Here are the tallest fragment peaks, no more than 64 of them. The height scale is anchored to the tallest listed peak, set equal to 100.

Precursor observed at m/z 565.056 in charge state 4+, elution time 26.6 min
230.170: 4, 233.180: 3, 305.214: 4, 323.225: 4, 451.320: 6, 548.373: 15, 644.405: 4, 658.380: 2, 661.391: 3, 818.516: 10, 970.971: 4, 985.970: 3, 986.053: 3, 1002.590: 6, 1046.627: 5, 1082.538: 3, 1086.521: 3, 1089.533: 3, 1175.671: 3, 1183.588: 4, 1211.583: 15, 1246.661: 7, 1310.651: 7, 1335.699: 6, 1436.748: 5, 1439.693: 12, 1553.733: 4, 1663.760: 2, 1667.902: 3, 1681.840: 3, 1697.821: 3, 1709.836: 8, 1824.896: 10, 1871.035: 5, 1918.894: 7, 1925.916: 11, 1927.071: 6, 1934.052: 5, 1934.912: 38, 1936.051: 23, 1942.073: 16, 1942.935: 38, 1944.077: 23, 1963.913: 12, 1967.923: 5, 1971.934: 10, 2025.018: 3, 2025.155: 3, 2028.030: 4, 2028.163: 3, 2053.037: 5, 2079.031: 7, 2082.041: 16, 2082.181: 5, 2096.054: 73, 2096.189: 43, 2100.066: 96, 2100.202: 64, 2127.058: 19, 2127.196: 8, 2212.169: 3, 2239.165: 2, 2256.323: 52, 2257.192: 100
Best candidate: (tmtpro)-RVTC(cam)TC(cam)EVENRPK(tmtpro)
How sure: 90%
Chemical formula: C81[13C]14H163N25[15N]4O29S2
Monoisotopic mass: 2256.1964 Da
Intensity explained: 25%
Bond coverage: 10 of 12
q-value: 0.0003
Fragment matches: 305.214 is tag ion, 451.320 is y1, 548.373 is y2, 644.405 is b3-NH3, 818.516 is y4, 1046.627 is y6, 1082.538 is b6, 1175.671 is y7, 1183.588 is a7, 1211.583 is b7, 1310.651 is b8, 1335.699 is y8, 1436.748 is y9, 1439.693 is b9, 1553.733 is b10, 1681.840 is a11, 1697.821 is y11, 1709.836 is b11, 2257.192 is prec

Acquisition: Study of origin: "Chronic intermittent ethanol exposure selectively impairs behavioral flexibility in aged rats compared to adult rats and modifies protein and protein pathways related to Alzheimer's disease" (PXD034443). The sample analysed here came from Rattus norvegicus. Digestion was done with trypsin. The experiment used Q Exactive HF as its mass spectrometer.